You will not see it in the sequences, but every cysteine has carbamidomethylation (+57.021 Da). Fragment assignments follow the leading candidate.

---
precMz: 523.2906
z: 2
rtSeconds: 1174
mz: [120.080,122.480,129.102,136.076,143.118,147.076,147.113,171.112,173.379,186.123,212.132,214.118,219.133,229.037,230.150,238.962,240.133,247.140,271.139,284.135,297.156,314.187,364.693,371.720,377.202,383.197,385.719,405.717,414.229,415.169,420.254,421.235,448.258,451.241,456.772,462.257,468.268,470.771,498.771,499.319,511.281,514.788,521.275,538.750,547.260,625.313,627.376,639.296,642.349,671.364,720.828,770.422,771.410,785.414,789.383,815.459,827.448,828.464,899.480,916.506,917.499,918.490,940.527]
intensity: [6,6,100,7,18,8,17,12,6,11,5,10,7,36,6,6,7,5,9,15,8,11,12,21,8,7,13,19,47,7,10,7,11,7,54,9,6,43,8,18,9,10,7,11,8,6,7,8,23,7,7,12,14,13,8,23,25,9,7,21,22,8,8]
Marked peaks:
414.23 → b7++
470.77 → b8++
827.45 → b7+
917.50 → y8+
405.72 → b7-NH3++
385.72 → b6++
770.42 → b6+
514.79 → parent-NH3++
420.25 → b3+
462.26 → b8-NH3++
271.14 → internal NVG
377.20 → b6-NH3++
940.53 → b8+
789.38 → y7+
671.36 → b5+
136.08 → imm(Y)
219.13 → y2+
899.48 → y8-H2O+
415.17 → internal YHN
Call: KKYHNVGLS (prob. 0.99)
Elemental formula: C47H76N14O13
Calculated monoisotopic mass: 1044.5716 Da
Precursor error: -4.8 ppm
Explained intensity: 31%
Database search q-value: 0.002
Protein: Heterogeneous nuclear ribonucleoprotein D0 (HNRNPD, Q14103)
Residues: 242-250
Residues the ladder does not order: H4-N5

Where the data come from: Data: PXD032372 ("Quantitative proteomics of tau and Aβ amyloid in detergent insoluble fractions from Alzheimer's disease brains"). This sample is of Homo sapiens origin. Recorded for this sample: material: frontal cortex; clinical group: Alzheimer's disease. Digestion of the proteins employed Lys-N. Acquired on Orbitrap Eclipse with HCD.